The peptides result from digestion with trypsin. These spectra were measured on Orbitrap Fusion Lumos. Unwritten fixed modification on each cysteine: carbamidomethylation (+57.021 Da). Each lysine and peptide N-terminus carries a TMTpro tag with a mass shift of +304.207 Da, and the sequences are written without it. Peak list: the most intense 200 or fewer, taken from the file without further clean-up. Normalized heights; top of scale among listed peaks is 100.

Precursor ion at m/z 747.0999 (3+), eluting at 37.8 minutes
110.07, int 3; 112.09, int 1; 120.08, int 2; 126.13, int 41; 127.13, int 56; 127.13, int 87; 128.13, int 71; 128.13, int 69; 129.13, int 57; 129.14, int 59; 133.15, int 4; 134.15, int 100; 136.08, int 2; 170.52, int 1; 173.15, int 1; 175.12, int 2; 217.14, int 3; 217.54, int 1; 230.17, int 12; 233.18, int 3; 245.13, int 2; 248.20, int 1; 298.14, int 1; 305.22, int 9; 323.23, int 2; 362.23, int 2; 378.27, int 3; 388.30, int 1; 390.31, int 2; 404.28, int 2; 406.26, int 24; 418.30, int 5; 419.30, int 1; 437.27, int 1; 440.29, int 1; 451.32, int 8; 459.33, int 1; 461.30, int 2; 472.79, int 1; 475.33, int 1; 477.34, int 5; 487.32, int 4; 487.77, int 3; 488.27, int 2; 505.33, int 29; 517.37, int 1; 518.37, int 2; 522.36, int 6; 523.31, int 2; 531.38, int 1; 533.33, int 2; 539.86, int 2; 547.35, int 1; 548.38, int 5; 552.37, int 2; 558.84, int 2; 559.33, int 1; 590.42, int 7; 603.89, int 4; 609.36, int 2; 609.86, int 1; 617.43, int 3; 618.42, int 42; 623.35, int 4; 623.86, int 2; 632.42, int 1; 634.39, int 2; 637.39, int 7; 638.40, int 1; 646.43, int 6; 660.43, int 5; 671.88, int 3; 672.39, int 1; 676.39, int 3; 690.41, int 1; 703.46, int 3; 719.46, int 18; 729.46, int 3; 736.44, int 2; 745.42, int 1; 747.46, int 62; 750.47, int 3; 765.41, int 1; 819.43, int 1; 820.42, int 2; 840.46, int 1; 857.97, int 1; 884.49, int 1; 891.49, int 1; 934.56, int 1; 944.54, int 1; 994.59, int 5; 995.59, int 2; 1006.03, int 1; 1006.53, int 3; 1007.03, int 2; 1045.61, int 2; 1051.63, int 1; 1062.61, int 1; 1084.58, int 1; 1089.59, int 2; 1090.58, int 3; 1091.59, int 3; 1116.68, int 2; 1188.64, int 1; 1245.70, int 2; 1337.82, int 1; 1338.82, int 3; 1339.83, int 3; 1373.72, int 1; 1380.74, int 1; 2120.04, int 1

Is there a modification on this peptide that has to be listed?
None to report.

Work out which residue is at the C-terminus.
Lysine (K)

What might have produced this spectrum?
ILASLQDPFAEVEAK
Match confidence: 98%
Alternatives: none

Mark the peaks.
120.08 is immonium F, 126.13 is tag reporter, 127.13 is tag reporter, 127.13 is tag reporter, 128.13 is tag reporter, 128.13 is tag reporter, 129.13 is tag reporter, 129.14 is tag reporter, 133.15 is tag reporter, 134.15 is tag reporter, 305.22 is whole tag, 390.31 is a1, 418.30 is b1, 419.30 is b1+i, 451.32 is y1, 505.33 is y2-NH3, 522.36 is y2, 531.38 is b2, 750.47 is y4, 819.43 is y12²⁺, 1045.61 is b7

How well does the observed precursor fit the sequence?
The theoretical m/z is 747.0992, which gives an error of +1.0 ppm.